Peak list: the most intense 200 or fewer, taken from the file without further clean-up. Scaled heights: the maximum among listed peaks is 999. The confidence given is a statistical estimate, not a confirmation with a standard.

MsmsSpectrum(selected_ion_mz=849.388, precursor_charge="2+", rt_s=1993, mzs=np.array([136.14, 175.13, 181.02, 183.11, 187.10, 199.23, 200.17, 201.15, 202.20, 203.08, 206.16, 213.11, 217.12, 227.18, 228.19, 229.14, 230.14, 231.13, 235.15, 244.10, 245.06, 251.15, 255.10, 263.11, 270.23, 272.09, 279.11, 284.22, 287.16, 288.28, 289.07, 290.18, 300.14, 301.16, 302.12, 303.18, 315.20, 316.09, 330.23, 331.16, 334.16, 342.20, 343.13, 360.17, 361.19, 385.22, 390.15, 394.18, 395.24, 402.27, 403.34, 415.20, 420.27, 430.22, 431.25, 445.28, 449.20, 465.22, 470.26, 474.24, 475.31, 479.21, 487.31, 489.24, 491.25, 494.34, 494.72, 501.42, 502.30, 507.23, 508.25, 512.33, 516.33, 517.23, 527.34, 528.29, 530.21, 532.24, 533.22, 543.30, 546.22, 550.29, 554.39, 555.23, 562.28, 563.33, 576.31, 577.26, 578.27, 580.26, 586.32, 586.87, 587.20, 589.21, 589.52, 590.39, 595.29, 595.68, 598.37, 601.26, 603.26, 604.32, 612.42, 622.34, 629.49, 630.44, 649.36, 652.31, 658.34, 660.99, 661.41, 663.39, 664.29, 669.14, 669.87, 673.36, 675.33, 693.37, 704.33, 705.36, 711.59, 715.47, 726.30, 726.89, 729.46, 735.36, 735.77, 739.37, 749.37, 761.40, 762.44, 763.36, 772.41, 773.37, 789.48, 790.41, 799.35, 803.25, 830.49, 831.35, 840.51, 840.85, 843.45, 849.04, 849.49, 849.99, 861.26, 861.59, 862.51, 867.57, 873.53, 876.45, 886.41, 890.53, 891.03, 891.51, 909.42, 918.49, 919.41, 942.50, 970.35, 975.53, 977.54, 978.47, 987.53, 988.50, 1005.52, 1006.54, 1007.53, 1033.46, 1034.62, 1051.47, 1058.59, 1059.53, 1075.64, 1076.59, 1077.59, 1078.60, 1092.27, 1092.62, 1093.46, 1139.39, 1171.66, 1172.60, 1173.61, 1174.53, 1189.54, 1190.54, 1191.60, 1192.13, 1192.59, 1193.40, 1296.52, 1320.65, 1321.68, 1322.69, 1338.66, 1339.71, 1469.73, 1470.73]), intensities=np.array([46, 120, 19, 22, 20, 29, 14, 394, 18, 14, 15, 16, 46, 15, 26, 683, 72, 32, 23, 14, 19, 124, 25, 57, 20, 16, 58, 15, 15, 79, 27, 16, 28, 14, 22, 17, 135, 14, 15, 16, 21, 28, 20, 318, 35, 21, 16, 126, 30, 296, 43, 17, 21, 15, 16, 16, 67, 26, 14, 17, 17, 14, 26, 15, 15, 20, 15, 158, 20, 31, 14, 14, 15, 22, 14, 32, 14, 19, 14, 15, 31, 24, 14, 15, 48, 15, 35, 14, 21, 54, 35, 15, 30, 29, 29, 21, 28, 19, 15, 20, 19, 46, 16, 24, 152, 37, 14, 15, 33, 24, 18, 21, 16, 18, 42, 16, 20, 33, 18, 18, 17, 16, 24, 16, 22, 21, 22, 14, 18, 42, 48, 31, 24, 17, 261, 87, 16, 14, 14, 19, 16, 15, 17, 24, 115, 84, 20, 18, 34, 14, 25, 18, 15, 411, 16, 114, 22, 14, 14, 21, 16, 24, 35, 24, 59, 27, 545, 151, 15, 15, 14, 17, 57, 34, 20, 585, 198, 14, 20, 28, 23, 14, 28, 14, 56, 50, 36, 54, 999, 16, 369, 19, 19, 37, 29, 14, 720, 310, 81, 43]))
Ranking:
1) DLMFDADTC(cam)QVNLR	confident, 99%
Theoretical neutral mass: 1696.7549 Da
Organism: Nitrosopumilus maritimus
Precursor neutral mass: 1696.761 Da
Order not fixed by the main ion series: D1-L2
Fragment annotation:
ion	m/z
y1	175.13
y2	288.28
y3	402.27
y4	501.42
y5	629.49
y6	789.48
y7	890.53
y8	1005.52
y9	1076.59
y10	1191.60
y11	1338.66
y11^2	669.87
y12	1469.73
b2	229.14
b3	360.17
b4	507.23
b5	622.34
b6	693.37
b8	909.42
y6-NH3	772.41
y7-NH3	873.53
y8-H2O	987.53
y9-H2O	1058.59
y10-H2O	1173.61
y11-H2O	1320.65
b3-H2O	342.20
b5-H2O	604.32
b6-H2O	675.33
a2	201.15
b3 iso1	361.19
y3 iso1	403.34
y4 iso1	502.30
b4 iso1	508.25
y5 iso1	630.44
y8 iso1	1006.54
y9 iso1	1077.59
y11 iso1	1339.71
y12 iso1	1470.73

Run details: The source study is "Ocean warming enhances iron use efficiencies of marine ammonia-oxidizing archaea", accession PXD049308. Organism of origin: Nitrosopumilus maritimus SCM1. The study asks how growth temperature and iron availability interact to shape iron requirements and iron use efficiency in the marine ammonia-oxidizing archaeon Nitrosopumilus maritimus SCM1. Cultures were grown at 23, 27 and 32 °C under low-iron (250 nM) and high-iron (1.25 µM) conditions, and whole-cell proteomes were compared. Digestion protease: trypsin. The mass spectrometer used for acquisition was Orbitrap Fusion. MS2 resolution: low (0.5 m/z tolerance).